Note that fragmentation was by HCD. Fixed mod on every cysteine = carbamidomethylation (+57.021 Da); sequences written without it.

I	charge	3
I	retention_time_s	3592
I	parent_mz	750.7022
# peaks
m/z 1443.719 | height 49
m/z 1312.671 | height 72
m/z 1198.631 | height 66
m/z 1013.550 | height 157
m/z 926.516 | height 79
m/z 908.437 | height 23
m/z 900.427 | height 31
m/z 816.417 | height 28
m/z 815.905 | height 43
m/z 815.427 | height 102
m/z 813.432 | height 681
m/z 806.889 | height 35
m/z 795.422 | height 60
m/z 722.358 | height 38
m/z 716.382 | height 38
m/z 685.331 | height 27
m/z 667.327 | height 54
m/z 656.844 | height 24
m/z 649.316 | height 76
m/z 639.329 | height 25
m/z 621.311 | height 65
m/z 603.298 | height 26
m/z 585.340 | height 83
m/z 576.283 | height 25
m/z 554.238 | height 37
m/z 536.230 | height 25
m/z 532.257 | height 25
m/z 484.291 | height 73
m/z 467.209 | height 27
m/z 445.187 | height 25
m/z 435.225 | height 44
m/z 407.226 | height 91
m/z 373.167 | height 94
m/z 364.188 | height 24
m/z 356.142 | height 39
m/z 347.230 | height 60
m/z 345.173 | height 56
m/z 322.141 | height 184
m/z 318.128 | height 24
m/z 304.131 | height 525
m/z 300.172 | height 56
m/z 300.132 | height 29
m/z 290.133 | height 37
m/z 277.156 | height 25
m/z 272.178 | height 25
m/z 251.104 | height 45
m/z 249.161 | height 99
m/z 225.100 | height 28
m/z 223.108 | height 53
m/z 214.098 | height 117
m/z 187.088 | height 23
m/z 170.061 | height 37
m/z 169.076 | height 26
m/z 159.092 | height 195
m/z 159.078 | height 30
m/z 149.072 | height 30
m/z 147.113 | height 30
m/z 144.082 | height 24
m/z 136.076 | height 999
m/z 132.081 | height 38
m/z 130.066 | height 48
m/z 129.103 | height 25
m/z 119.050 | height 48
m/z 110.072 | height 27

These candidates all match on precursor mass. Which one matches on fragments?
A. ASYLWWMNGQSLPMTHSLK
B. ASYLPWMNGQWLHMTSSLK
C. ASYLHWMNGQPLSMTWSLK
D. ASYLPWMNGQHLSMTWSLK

Candidate A. Series b and y, matched ions: 19 for A, 6 for B, 6 for C and 6 for D.

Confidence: very high
Assigned peaks: 110.072 Imm-H, 129.103 y1-H2O, 136.076 Imm-Y, 147.113 y1, 159.078 b2, 159.092 Imm-W, 223.108 int(SY-CO), 225.100 int(HS), 249.161 int(YL-CO), 251.104 int(SY), 272.178 int(LW-CO), 277.156 int(YL), 290.133 int(WM-CO), 300.132 int(NGQ), 300.172 int(LW), 304.131 b3-H2O, 318.128 int(WM), 322.141 b3, 345.173 int(WW-CO), 347.230 y3, 364.188 int(SYL), 373.167 int(WW), 407.226 y7^2+, 435.225 b4, 467.209 int(PMTH), 484.291 y4, 554.238 int(PMTHS), 585.340 y5, 603.298 b5-H2O, 621.311 b5, 649.316 int(YLWW), 656.844 y12^2+, 667.327 int(PMTHSL), 716.382 y6, 722.358 y13^2+, 795.422 y7-H2O, 806.889 y14-NH3^2+, 813.432 y7, 908.437 y15^2+, 926.516 y8, 1013.550 y9, 1198.631 y11, 1312.671 y12, 1443.719 y13